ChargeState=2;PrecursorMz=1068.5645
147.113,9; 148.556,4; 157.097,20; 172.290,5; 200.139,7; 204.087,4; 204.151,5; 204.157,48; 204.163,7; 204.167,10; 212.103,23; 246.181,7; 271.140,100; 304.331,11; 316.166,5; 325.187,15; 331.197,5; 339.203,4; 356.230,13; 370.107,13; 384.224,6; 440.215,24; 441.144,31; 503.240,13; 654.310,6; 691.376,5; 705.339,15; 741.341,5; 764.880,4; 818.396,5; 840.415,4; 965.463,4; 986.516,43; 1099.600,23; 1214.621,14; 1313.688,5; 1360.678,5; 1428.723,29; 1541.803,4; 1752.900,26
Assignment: GVNLPNIDVDLPALSEQDVK
Reliability: 99%
PTMs: none | Theoretical neutral mass: 2135.1110 Da | Precursor mass error: +1.6 ppm | Bonds covered: 12 of 19 | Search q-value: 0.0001
Ion assignments: 271.140 [b(3)], 986.516 [y(9)], 1428.723 [y(13)], 1752.900 [y(16)], 440.215 [int(PNID)], 212.103 [int(PN)], 1099.600 [y(10)], 157.097 [b(2)], 325.187 [int(NLP)], 705.339 [y(6)], 1214.621 [y(11)], 356.230 [a(4)], 147.113 [y(1)], 246.181 [y(2)], 384.224 [b(4)], 654.310 [int(PNIDVD)], 1313.688 [y(12)], 691.376 [b(7)-NH3], 1541.803 [y(14)]

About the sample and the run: Digestion was done with trypsin. Measurements were performed with Q Exactive as the instrument.